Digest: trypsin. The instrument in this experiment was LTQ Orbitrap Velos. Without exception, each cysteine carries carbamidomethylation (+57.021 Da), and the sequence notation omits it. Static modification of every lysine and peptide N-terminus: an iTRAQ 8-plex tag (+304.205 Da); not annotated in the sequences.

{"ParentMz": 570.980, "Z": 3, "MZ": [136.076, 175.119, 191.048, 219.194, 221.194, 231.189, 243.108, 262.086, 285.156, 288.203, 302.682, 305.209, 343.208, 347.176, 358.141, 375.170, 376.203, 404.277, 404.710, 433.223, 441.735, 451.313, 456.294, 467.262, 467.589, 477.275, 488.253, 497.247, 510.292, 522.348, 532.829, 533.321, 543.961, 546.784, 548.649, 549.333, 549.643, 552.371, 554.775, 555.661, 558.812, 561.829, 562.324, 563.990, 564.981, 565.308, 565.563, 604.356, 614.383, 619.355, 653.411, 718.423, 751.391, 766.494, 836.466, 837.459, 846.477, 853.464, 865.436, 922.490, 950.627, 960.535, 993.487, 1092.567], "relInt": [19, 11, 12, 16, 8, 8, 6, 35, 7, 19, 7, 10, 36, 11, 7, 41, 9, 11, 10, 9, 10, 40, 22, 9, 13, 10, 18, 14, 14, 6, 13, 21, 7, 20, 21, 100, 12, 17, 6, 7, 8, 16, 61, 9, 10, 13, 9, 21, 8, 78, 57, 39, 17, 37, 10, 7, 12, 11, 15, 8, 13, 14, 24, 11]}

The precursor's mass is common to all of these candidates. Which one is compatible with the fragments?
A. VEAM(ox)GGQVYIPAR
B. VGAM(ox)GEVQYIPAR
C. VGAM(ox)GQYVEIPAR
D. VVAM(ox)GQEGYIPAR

A (VEAM(ox)GGQVYIPAR). The number of matched b and y ions is 14 for A, 8 for B, 4 for C and 6 for D.

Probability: 0.99
Assignments: [(175.119, "y1"), (343.208, "y3"), (456.294, "y4"), (619.355, "y5"), (718.423, "y6"), (846.477, "y7"), (960.535, "y9"), (404.277, "b1"), (533.321, "b2"), (604.356, "b3"), (751.391, "b4"), (865.436, "b6"), (993.487, "b7"), (1092.567, "b8"), (549.643, "precursor-CH4SO^3"), (564.981, "precursor-H2O^3"), (565.308, "precursor-NH3^3"), (243.108, "int GGQ"), (262.086, "int M(ox)GG"), (285.156, "int GQV"), (136.076, "imm(Y)"), (305.209, "whole tag")]